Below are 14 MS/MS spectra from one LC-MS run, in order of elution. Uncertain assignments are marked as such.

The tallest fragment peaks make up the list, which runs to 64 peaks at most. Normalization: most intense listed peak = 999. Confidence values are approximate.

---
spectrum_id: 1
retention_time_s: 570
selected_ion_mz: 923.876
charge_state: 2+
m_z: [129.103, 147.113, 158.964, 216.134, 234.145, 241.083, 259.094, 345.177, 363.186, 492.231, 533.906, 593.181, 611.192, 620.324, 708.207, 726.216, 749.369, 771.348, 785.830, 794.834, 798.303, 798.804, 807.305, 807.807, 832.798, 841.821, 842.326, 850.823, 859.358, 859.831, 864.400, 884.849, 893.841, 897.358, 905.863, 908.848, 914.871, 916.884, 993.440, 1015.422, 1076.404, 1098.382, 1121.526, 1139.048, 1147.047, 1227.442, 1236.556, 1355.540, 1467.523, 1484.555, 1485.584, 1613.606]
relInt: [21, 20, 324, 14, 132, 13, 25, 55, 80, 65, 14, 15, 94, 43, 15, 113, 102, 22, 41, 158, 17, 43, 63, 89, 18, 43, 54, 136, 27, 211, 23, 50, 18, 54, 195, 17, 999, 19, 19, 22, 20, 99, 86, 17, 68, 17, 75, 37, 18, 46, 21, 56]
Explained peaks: 129.103: y1-H2O | 147.113: y1 | 216.134: y2-H2O | 234.145: y2 | 241.083: b2-H2O | 259.094: b2 | 345.177: y3-H2O | 363.186: y3 | 492.231: y4 | 593.181: b5-H2O | 611.192: b5 | 620.324: y5 | 708.207: b6-H2O | 726.216: b6 | 749.369: y6 | 785.830: y13-H2O 2+ | 794.834: y13 2+ | 798.303: b13-H2O 2+ | 798.804: b13-NH3 2+ | 807.305: b13 2+ | 807.807: b13 2+ M+1 | 841.821: b14-H2O 2+ | 842.326: b14-H2O 2+ M+1 | 850.823: b14 2+ | 859.358: y14 2+ | 864.400: y7 | 914.871: p-H2O 2+ | 993.440: y8 | 1098.382: b9 | 1121.526: y9 | 1227.442: b10 | 1236.556: y10 | 1355.540: b11 | 1467.523: b12-NH3 | 1484.555: b12 | 1613.606: b13
Assignment: EETNDDKEDEKEESK and a sodium ion in place of a proton (+21.982 Da), position not fixed by the fragments - 0.90

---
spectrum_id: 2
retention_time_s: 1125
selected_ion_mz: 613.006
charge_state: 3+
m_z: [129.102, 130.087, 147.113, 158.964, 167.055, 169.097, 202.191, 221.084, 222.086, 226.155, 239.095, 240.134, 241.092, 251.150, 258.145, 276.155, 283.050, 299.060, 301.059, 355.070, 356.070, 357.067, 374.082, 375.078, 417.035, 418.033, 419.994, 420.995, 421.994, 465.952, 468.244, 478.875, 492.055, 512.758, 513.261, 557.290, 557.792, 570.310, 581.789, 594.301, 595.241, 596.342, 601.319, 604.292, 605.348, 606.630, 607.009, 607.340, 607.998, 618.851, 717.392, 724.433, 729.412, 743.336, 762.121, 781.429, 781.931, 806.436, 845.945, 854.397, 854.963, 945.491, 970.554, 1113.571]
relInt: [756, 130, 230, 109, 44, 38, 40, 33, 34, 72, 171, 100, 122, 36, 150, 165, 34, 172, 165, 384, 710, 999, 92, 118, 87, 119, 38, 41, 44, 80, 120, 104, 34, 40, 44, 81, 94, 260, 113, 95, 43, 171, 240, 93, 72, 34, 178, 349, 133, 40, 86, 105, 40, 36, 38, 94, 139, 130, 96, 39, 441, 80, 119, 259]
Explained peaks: 129.102: y1-H2O | 130.087: y1-NH3 | 147.113: y1 | 226.155: b2 | 258.145: y2-H2O | 276.155: y2 | 468.244: internal PAEK[Acetyl] | 557.290: y10 2+ | 557.792: y10 2+ M+1 | 570.310: y15 3+ | 596.342: b5 | 601.319: y5 | 607.009: p-H2O 3+ | 607.340: p-NH3 3+ | 618.851: b11 2+ | 724.433: b6 | 729.412: y6 | 781.429: b14 2+ | 781.931: b14 2+ M+1 | 806.436: y14 2+ | 845.945: b15 2+ | 854.963: y15 2+ | 945.491: y8 | 1113.571: y10
Assignment: KPAEK[Acetyl]KPASEKPVEEK - 0.65

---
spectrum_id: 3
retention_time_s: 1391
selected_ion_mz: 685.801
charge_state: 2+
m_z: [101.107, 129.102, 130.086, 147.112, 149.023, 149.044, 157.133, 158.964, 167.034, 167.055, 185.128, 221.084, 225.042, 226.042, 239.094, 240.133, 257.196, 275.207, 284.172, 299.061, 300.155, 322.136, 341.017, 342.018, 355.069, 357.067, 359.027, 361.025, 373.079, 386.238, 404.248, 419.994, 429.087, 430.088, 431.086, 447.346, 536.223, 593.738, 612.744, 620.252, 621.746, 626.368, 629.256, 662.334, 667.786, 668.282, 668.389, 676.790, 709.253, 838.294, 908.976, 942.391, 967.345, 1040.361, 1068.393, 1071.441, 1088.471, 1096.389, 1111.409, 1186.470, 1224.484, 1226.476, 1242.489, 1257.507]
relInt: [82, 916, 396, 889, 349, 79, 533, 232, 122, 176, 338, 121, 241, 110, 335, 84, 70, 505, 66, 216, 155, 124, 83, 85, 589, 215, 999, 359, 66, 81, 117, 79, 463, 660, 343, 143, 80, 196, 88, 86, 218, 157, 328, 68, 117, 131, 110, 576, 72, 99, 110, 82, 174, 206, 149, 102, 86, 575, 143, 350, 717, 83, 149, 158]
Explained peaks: 101.107: Imm-K | 129.102: y1-H2O | 130.086: y1-NH3 | 147.112: y1 | 157.133: a2 | 185.128: b2 | 257.196: y2-H2O | 275.207: y2 | 300.155: b3 | 386.238: y3-H2O | 404.248: y3 | 536.223: y8 2+ | 593.738: y9 2+ | 612.744: b10 2+ | 620.252: y10-H2O 2+ | 629.256: y10 2+ | 662.334: y5 | 676.790: p-H2O 2+ | 967.345: b8 | 1068.393: a9 | 1071.441: y8 | 1096.389: b9 | 1186.470: y9 | 1224.484: b10 | 1257.507: y10
Assignment: LADEEEEEEKK and a sodium ion in place of a proton (+21.982 Da), position not fixed by the fragments - 0.90

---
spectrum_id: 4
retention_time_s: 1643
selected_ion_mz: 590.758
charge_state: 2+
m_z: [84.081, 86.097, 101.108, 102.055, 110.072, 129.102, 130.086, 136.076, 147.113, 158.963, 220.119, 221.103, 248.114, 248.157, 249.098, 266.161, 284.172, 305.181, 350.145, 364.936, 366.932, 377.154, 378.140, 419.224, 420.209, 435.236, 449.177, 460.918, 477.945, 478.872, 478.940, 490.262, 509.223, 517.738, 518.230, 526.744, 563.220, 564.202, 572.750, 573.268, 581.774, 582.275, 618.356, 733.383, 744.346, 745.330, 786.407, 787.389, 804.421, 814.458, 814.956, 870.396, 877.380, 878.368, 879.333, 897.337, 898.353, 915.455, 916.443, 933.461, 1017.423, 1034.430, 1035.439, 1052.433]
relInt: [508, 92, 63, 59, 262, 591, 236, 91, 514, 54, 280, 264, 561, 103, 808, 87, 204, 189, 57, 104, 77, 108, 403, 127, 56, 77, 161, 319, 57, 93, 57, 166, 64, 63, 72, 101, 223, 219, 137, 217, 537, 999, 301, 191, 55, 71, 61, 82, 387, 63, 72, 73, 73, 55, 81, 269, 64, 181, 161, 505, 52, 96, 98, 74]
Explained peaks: none
Assignment: unknown

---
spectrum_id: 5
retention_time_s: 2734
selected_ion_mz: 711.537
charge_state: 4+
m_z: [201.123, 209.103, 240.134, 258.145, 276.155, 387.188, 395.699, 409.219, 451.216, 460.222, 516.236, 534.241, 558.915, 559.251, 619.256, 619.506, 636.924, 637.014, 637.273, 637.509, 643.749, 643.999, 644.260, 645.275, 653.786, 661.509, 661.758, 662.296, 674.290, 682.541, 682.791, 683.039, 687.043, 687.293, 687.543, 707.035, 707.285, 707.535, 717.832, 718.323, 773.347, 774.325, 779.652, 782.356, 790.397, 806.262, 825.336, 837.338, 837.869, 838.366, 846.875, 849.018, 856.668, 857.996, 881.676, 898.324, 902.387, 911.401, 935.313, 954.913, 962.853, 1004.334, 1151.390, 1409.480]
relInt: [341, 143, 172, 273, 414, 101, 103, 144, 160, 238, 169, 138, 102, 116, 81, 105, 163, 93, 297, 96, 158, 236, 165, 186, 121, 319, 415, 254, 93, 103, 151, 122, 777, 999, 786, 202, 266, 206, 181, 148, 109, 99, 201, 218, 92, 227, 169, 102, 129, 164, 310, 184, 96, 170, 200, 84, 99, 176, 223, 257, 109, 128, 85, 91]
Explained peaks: 201.123: b2 | 209.103: internal AH | 258.145: y2-H2O | 276.155: y2 | 387.188: y3-H2O | 395.699: y6 2+ | 409.219: b4 | 451.216: y7-H2O 2+ | 460.222: y7 2+ | 534.241: y4 | 643.749: y20 4+ | 643.999: y20 4+ M+1 | 645.275: y5-NH3 | 653.786: y10 2+ | 661.509: y21 4+ | 661.758: y21 4+ M+1 | 662.296: y5 | 687.043: p-H3PO4 4+ | 687.293: p-H3PO4 4+ M+1 | 687.543: p-H3PO4 4+ M+2 | 707.035: p-H2O 4+ | 707.285: p-NH3 4+ | 707.535: p-NH3 4+ M+1 | 717.832: y11 2+ | 773.347: y12-H2O 2+ | 782.356: y12 2+ | 790.397: y6 | 837.338: b8-H3PO4 | 837.869: y13-H2O 2+ | 838.366: y13-NH3 2+ | 846.875: y13 2+ | 856.668: b21 3+ | 857.996: y20 3+ | 881.676: y21 3+ | 898.324: b15 2+ | 902.387: y14-H2O 2+ | 911.401: y14 2+ | 935.313: b8 | 954.913: y15 2+ | 962.853: b16 2+ | 1004.334: b9-H2O | 1151.390: b10 | 1409.480: b12
Assignment: SLAHS[Phospho]DDESEEEKEEEEKQEEEK - 0.95
PTMs: phosphorylation on S5 | Molecular formula: C110H172N29O57P | Monoisotopic mass: 2842.1189 Da | Share of listed intensity explained: 77%

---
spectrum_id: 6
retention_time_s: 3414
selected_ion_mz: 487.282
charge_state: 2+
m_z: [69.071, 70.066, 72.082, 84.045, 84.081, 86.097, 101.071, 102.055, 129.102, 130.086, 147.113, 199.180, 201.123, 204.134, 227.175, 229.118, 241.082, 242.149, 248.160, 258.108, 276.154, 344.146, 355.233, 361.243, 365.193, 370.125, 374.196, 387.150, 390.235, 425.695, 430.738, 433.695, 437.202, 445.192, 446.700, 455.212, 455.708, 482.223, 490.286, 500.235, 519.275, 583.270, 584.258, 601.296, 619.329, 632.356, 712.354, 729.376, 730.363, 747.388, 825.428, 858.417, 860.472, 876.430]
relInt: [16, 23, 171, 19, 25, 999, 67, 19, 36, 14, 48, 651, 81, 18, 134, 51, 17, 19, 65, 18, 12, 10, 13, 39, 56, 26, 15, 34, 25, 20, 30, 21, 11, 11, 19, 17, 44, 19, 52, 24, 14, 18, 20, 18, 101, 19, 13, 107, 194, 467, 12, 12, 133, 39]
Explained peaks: 84.045: Imm-E-H2O | 84.081: Imm-K-NH3 | 86.097: Imm-L/I | 101.071: Imm-Q | 102.055: Imm-E | 129.102: y1-H2O | 130.086: y1-NH3 | 147.113: y1 | 199.180: a2 | 227.175: b2 | 242.149: internal IQ | 248.160: y2 | 258.108: internal QE | 355.233: b3 | 361.243: y3 | 365.193: y6-H2O 2+ | 374.196: y6 2+ | 387.150: internal QEE | 430.738: y7 2+ | 490.286: y4 | 500.235: internal IQEE | 619.329: y5 | 729.376: y6-H2O | 730.363: y6-NH3 | 747.388: y6 | 860.472: y7
Assignment: IIQEELTK - 0.98
PTMs: none | Molecular formula: C43H76N10O15 | Monoisotopic mass: 972.5492 Da | Share of listed intensity explained: 81%

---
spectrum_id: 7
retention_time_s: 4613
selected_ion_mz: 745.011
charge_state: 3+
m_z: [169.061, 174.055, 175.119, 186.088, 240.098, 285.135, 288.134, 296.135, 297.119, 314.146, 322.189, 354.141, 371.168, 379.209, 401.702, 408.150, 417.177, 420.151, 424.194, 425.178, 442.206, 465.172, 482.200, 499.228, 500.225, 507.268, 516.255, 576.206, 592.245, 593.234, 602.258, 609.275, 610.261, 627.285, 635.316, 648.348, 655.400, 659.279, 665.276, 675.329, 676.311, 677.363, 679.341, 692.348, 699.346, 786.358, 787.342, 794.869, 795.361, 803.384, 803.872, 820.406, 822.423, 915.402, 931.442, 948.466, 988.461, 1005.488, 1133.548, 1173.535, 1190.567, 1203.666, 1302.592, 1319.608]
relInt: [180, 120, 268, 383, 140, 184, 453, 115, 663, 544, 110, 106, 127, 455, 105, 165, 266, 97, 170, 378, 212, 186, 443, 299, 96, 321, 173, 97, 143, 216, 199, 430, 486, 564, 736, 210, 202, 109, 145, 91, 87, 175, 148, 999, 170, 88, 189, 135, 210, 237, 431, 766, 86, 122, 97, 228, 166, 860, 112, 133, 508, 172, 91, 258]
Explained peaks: 169.061: b2-NH3 | 175.119: y1 | 186.088: b2 | 288.134: internal PW[Trp->Kynurenin] | 296.135: b3-H2O | 297.119: b3-NH3 | 314.146: b3 | 322.189: y2 | 371.168: internal GQQG | 379.209: y3 | 417.177: internal PW[Trp->Kynurenin]E | 424.194: b4-H2O | 425.178: b4-NH3 | 442.206: b4 | 482.200: b5-NH3 | 499.228: b5 | 507.268: y4 | 602.258: internal PW[Trp->Kynurenin]EGQ | 609.275: b6-H2O | 610.261: b6-NH3 | 627.285: b6 | 659.279: internal PW[Trp->Kynurenin]EGQG | 692.348: y6 | 794.869: y14-H2O 2+ | 795.361: y14-NH3 2+ | 803.384: y7-NH3 | 803.872: y14 2+ | 820.406: y7 | 931.442: y8-NH3 | 948.466: y8 | 988.461: y9-NH3 | 1005.488: y9 | 1133.548: y10 | 1173.535: y11-NH3 | 1190.567: y11 | 1302.592: y12-NH3 | 1319.608: y12
Assignment: QGQQGQPW[Trp->Kynurenin]EGQGQQGQQGFR - 0.90
PTMs: oxidation to kynurenine on W8 | Molecular formula: C92H137N33O33 | Monoisotopic mass: 2232.0057 Da | Share of listed intensity explained: 74%

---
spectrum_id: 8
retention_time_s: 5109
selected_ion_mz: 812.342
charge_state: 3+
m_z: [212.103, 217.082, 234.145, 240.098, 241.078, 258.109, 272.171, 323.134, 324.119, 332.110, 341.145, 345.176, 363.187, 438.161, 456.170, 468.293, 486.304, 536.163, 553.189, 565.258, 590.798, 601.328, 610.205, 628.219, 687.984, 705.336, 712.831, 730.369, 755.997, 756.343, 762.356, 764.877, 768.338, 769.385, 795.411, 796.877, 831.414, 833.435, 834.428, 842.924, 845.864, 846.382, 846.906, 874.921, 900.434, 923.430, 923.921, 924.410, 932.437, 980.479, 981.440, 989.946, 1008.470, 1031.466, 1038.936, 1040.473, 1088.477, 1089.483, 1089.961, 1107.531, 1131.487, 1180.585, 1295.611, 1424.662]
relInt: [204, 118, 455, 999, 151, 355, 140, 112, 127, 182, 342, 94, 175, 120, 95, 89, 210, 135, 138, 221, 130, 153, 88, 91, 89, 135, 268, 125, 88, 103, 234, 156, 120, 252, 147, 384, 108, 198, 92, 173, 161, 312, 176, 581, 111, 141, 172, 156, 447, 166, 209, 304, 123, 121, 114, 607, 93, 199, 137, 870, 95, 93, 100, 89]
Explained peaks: 217.082: internal TD | 234.145: y2 | 240.098: b2-H2O | 241.078: b2-NH3 | 258.109: b2 | 332.110: internal TDD | 341.145: b3-H2O | 345.176: y3-H2O | 363.187: y3 | 456.170: b4-H2O | 590.798: y10 2+ | 628.219: b6-H2O | 705.336: y6 | 712.831: y12 2+ | 796.877: y14-H3PO4 2+ | 833.435: y7 | 845.864: y14 2+ | 874.921: y16-H3PO4 2+ | 932.437: y17-H3PO4 2+ | 980.479: y8 | 989.946: y18-H3PO4 2+ | 1038.936: y18 2+ | 1040.473: y19-H3PO4 2+ | 1180.585: y10 | 1295.611: y11 | 1424.662: y12
Assignment: EQTDDGVS[Phospho]VEDTVM[Oxidation]KENVESK - 0.99
PTMs: phosphorylation on S8 and oxidation on M14 | Molecular formula: C94H156N25O46PS | Monoisotopic mass: 2434.0095 Da | Share of listed intensity explained: 52%

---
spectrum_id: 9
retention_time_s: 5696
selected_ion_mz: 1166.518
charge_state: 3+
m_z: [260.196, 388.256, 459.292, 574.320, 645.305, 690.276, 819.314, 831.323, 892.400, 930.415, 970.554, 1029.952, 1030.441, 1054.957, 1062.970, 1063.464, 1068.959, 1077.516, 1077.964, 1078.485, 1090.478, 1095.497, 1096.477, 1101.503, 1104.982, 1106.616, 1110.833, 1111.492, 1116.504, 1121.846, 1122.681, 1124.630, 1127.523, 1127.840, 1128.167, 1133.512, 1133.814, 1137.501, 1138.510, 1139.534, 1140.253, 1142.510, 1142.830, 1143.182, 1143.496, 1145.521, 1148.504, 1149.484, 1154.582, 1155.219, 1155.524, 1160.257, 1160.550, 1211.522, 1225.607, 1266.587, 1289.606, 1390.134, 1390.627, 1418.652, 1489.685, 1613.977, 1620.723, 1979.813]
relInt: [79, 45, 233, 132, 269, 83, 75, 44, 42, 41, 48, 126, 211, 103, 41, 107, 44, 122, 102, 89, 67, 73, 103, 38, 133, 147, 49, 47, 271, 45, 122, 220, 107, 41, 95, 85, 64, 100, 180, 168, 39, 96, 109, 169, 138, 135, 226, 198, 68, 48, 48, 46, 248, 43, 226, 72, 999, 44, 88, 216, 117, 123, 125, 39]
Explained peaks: 260.196: y2 | 388.256: y3 | 459.292: y4 | 574.320: y5 | 645.305: y11 2+ | 831.323: b7-NH3 | 930.415: b16-H2O 2+ | 1077.516: y9 | 1096.477: b19-NH3 2+ | 1104.982: b19 2+ | 1137.501: y20-H2O 2+ | 1225.607: y11-CH4SO | 1289.606: y11 | 1390.134: y24 2+ | 1390.627: b12 | 1418.652: y12 | 1489.685: y13 | 1620.723: y14 | 1979.813: y17
Assignment: ENAGGK[Hex]ETQELAKDEDMAEPDNM[Oxidation]EIDAQIK - 0.30; else ENAGGKETQELAK[Hex]DEDMAEPDNM[Oxidation]EIDAQIK - 0.05
These differ only in where the modification sits.

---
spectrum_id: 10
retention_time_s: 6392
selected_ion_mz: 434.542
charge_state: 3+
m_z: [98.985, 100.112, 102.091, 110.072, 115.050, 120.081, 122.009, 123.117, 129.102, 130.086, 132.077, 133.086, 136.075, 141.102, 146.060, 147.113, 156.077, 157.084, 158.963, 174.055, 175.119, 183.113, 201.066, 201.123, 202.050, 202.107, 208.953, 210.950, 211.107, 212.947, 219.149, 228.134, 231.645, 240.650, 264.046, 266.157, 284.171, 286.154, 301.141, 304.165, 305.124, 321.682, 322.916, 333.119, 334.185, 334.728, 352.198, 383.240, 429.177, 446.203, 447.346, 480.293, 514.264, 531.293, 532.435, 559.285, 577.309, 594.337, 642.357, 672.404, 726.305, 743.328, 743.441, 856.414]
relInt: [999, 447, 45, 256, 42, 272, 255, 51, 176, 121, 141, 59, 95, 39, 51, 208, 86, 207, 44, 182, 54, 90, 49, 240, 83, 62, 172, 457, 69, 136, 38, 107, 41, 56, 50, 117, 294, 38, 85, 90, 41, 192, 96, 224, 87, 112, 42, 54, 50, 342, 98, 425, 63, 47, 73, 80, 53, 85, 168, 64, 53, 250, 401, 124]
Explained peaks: 110.072: Imm-H | 129.102: y1-H2O | 130.086: y1-NH3 | 147.113: y1 | 211.107: b2-NH3 | 228.134: b2 | 240.650: y4 2+ | 284.171: y2 | 334.185: internal PVH | 383.240: y3 | 429.177: b3-NH3 | 446.203: b3 | 480.293: y4 | 531.293: a4 | 559.285: b4 | 577.309: y5-NH3 | 594.337: y5 | 726.305: y6-NH3 | 743.328: y6 | 856.414: y7
Assignment: INW[+31.9898]IC[+45.9877]NPVHK - 0.40

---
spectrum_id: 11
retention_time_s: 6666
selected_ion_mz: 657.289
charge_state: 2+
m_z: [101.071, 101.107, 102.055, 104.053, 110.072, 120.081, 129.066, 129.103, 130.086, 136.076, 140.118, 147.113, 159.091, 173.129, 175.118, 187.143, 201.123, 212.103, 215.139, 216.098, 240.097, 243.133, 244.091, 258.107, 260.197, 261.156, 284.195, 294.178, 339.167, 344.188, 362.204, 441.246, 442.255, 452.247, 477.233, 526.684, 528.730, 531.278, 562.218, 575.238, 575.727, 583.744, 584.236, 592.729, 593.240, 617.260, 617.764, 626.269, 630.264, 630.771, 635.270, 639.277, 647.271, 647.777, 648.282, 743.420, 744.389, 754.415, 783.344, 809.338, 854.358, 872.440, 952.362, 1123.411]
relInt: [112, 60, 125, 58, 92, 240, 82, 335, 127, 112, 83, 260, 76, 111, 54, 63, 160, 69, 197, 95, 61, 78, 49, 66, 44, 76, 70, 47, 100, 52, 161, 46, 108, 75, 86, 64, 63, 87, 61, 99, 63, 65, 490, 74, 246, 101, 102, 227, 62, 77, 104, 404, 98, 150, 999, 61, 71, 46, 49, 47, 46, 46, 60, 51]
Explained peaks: 101.071: Imm-Q | 101.107: Imm-K | 102.055: a1 | 129.103: y1-H2O | 130.086: y1-NH3 | 147.113: y1 | 159.091: Imm-W | 216.098: internal TGG | 240.097: b2-H2O | 258.107: b2 | 261.156: y3 | 344.188: y4-H2O | 362.204: y4 | 477.233: y5 | 528.730: y9 2+ | 648.282: p-H2O 2+ | 952.362: b7
Assignment: EQWELIDTGGK + a calcium ion in place of two protons (+37.947 Da) (site open) - 0.90

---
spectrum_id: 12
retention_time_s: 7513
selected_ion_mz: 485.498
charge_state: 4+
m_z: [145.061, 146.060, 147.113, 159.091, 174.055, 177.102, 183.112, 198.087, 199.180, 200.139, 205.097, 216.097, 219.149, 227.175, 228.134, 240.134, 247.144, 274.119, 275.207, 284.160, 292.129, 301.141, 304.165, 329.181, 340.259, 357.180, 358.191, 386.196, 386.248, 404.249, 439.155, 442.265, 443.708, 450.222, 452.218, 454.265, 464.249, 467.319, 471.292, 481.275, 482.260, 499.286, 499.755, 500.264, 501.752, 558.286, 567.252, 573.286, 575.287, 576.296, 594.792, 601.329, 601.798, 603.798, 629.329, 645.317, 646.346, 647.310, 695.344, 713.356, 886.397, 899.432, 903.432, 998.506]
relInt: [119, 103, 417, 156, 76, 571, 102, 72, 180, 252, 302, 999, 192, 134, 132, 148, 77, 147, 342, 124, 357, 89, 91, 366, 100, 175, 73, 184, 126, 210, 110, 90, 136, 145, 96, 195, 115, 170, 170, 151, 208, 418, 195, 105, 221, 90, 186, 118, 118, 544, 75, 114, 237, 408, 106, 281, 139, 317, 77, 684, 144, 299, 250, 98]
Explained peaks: none
Assignment: not identified

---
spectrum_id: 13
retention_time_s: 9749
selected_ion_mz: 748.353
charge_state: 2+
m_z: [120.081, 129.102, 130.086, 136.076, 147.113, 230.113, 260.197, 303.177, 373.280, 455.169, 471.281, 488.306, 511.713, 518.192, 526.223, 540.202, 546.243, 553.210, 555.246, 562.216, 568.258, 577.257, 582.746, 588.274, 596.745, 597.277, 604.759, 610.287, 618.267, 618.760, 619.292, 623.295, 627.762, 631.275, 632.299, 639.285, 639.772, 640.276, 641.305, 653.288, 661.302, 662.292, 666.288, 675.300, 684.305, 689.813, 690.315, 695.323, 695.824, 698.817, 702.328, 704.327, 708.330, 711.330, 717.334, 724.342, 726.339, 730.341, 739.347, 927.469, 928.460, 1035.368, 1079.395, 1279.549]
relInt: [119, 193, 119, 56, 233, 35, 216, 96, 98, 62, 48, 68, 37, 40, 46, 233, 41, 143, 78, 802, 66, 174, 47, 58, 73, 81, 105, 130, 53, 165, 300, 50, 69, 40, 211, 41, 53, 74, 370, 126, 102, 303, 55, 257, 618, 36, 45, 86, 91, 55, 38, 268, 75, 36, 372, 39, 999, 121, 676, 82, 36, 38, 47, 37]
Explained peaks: 120.081: Imm-F | 129.102: y1-H2O | 130.086: y1-NH3 | 147.113: y1 | 260.197: y2 | 373.280: y3 | 632.299: y11-H2O 2+ | 641.305: y11 2+ | 689.813: y12-H2O 2+ | 690.315: y12-H2O 2+ M+1 | 698.817: y12 2+ | 704.327: b7-H2O | 739.347: p-H2O 2+
Assignment: VDFSTATFTDILK with a calcium ion in place of two protons (+37.947 Da) (unlocalised) - 0.40

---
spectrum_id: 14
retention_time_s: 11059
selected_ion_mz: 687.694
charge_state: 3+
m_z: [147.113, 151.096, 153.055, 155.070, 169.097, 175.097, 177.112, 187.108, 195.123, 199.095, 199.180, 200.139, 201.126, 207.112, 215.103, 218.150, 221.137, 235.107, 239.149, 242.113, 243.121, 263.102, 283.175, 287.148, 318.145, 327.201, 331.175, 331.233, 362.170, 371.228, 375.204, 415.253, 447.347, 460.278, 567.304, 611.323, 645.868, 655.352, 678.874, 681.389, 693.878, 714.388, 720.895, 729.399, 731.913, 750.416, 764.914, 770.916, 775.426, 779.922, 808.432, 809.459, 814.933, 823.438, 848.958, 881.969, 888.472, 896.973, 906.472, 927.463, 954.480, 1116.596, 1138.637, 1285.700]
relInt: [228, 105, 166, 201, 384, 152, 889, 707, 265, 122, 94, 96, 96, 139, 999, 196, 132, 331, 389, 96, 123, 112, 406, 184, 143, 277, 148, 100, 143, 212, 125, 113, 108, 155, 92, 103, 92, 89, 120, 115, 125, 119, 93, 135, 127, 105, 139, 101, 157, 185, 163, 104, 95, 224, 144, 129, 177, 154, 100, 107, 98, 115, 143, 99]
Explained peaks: 147.113: y1 | 187.108: a2 | 200.139: y2-H2O | 201.126: y2-NH3 | 215.103: b2 | 218.150: y2 | 331.233: y3 | 362.170: b3 | 460.278: y4 | 567.304: y14 3+ | 720.895: y11 2+
Assignment: VDFSTATFTDILK[Hex]ELAK - 0.90
PTMs: a hexose on K13 | Molecular formula: C93H149N19O33 | Monoisotopic mass: 2060.0565 Da | Share of listed intensity explained: 24%

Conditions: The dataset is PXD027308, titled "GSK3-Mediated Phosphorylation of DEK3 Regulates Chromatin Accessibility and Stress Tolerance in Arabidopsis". Sample organism: Arabidopsis thaliana. The study asks how GSK3 (ASKβ/AtSK31)-mediated phosphorylation of the chromatin protein DEK3 at T313 changes nuclear DEK3 protein complexes in Arabidopsis. GFP immunoprecipitations from cross-linked nuclear extracts of seedlings expressing wild-type DEK3-GFP, phospho-null T313A or phospho-mimic T313D DEK3-GFP were compared with untagged Col-0 controls, in three batches. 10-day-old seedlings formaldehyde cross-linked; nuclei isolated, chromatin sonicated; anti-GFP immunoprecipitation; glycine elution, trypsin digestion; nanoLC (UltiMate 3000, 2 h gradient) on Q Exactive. Experimental condition: material: seedling nuclei; time: 10 days old; genotype: DEK3-GFP wild type; treatment: GFP immunoprecipitation; extract: anti-GFP pull-down of cross-linked nuclear extract. The peptides result from digestion with trypsin. Fragment spectra were generated by HCD and measured on Q Exactive.